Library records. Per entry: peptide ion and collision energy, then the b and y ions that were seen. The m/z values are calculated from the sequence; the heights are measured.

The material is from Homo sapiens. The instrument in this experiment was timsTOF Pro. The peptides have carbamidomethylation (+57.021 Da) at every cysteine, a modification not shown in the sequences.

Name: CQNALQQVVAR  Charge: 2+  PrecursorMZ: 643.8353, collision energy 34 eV
246.1561, 39 (y2)
289.0965, 76 (b2)
345.2245, 30 (y3)
403.1394, 48 (b3)
444.2929, 47 (y4)
474.1765, 36 (b4)
572.3515, 100 (y5)
587.2606, 70 (b5)
700.4100, 51 (y6)
813.4941, 50 (y7)
884.5312, 48 (y8)
942.4462, 21 (b8)
998.5742, 60 (y9)

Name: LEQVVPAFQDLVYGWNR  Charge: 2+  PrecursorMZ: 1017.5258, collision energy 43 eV
243.1339, 63 (b2)
289.1619, 4 (y2)
371.1925, 48 (b3)
470.2609, 100 (b4)
475.2412, 24 (y3)
532.2626, 36 (y4)
569.3293, 75 (b5)
666.3821, 14 (b6)
695.3260, 19 (y5)
737.4192, 30 (b7)
794.3944, 54 (y6)
884.4876, 12 (b8)
907.4785, 30 (y7)
1022.5054, 12 (y8)
1150.5640, 19 (y9)
1240.6572, 18 (b11)
1339.7256, 40 (b12)
1465.7223, 20 (y12)
1559.8104, 5 (b14)

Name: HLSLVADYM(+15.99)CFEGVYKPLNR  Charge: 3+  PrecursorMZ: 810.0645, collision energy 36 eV
251.1503, 91 (b2)
289.1619, 52 (y2)
314.2005, 49 (y5++)
338.1823, 52 (b3)
395.7321, 63 (y6++)
445.2664, 40 (y7++)
451.2664, 33 (b4)
473.7771, 29 (y8++)
499.2987, 61 (y4)
550.3348, 16 (b5)
621.3719, 35 (b6)
627.3937, 58 (y5)
736.3988, 100 (b7)
765.3656, 8 (y12++)
770.3340, 54 (b13++)
790.4570, 22 (y6)
819.8682, 31 (b14++)
846.8973, 36 (y13++)
889.5254, 28 (y7)
899.4622, 36 (b8)
904.4108, 32 (y14++)
939.9293, 34 (y15++)
946.5469, 45 (y8)
989.4635, 75 (y16++)
1046.0055, 7 (y17++)
1046.4976, 44 (b9)
1070.5157, 47 (b18++)
1075.5895, 46 (y9)
1089.5216, 39 (y18++)
1146.0636, 49 (y19++)
1206.5282, 8 (b10)
1222.6578, 9 (y10)

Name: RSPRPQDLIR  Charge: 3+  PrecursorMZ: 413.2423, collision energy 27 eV
244.1404, 18 (b2)
341.1932, 21 (b3)
361.7065, 29 (b6++)
371.2163, 17 (y6++)
401.2871, 71 (y3)
419.2199, 83 (b7++)
449.2669, 30 (y7++)
475.7620, 41 (b8++)
497.2943, 16 (b4)
497.7932, 30 (y8++)
516.3140, 100 (y4)
532.3040, 21 (b9++)
541.3093, 39 (y9++)
594.3470, 17 (b5)
644.3726, 19 (y5)
722.4056, 14 (b6)
741.4254, 30 (y6)

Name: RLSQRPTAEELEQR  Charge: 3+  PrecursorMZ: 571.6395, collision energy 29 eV
303.1775, 75 (y2)
321.1957, 49 (b5++)
357.2245, 72 (b3)
432.2201, 37 (y3)
485.2831, 22 (b4)
520.2858, 64 (b9++)
584.8071, 95 (b10++)
641.3491, 95 (b11++)
674.3468, 61 (y5)
705.8704, 56 (b12++)
722.3630, 67 (y12++)
769.8997, 100 (b13++)
778.9050, 58 (y13++)
803.3893, 52 (y6)
874.4265, 67 (y7)
975.4742, 38 (y8)

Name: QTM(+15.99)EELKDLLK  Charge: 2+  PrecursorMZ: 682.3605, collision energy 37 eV
260.1969, 88 (y2)
373.2809, 99 (y3)
488.3079, 44 (y4)
616.4028, 45 (y5)
635.2341, 45 (b5)
729.4869, 13 (y6)
748.3182, 57 (b6)
858.5295, 100 (y7)
876.4131, 13 (b7)
987.5721, 59 (y8)
991.4401, 99 (b8)
1104.5242, 50 (b9)
1134.6075, 34 (y9)

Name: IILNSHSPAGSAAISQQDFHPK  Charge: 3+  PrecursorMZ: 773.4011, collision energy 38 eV
227.1754, 50 (b2)
244.1656, 35 (y2)
340.2595, 7 (b3)
381.2245, 42 (y3)
383.2163, 42 (b7++)
450.2221, 64 (y7++)
454.3024, 37 (b4)
467.2613, 73 (b9++)
493.7382, 36 (y8++)
495.7720, 46 (b10++)
528.2929, 55 (y4)
539.2880, 80 (b11++)
541.3344, 20 (b5)
550.2802, 63 (y9++)
574.8066, 44 (b12++)
585.7988, 85 (y10++)
610.3251, 47 (b13++)
643.3198, 25 (y5)
664.8333, 44 (y12++)
666.8671, 57 (b14++)
678.3933, 52 (b6)
693.3441, 40 (y13++)
710.3832, 50 (b15++)
765.4254, 38 (b7)
771.3784, 66 (y6)
774.4125, 100 (b16++)
777.3890, 46 (y15++)
820.9050, 42 (y16++)
889.4344, 42 (y17++)
895.9552, 31 (b18++)
899.4370, 53 (y7)
932.9504, 47 (y18++)
933.5153, 31 (b9)
969.4894, 17 (b19++)
986.4690, 65 (y8)
989.9719, 31 (y19++)
990.5367, 78 (b10)
1038.0189, 45 (b20++)
1046.5139, 46 (y20++)
1077.5687, 35 (b11)
1099.5531, 43 (y9)
1103.0560, 23 (y21++)
1148.6058, 66 (b12)
1170.5902, 58 (y10)
1219.6429, 47 (b13)
1241.6273, 8 (y11)
1419.7590, 47 (b15)